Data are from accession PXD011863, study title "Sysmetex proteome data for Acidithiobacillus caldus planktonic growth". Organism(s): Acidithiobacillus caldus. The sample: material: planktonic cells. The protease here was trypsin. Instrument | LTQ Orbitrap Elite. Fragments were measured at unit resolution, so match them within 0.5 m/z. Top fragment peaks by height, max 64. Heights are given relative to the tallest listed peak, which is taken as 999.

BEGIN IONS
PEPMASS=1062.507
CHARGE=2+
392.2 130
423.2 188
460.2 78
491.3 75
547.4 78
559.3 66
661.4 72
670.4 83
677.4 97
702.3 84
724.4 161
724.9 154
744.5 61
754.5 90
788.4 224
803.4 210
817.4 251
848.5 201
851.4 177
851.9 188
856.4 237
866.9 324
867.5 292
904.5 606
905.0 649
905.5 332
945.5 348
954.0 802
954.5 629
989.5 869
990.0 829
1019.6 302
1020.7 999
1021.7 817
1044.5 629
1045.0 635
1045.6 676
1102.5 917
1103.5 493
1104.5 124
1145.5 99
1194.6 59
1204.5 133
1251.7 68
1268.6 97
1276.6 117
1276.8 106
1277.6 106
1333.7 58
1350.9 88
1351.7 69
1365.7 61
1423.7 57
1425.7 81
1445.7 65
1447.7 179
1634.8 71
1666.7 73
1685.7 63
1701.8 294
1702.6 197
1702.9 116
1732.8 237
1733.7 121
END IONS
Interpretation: HGLDNYRGYSLGNWVCAAK, probability 0.99
Modifications: none
Formula: C94H138N28O27S
Calculated monoisotopic mass: 2123.0007 Da
Intensity explained: 29%
Backbone bonds with an ion: 9 of 18
Precursor neutral mass: 2122.999 Da
Peak labels:
- 392.2: y4
- 491.3: y5
- 677.4: y6
- 848.5: y8
- 1268.6: y12
- 1701.8: y15
- 851.4: y15^2
- 423.2: b4
- 856.4: b7
- 1276.6: b11
- 1333.7: b12
- 1447.7: b13
- 724.4: b13^2
- 817.4: b14^2
- 1732.8: b15
- 866.9: b15^2
- 954.0: b17^2
- 989.5: b18^2
- 1194.6: y11-NH3
- 1251.7: y12-NH3
- 1145.5: b10-H2O
- 1733.7: b15 iso1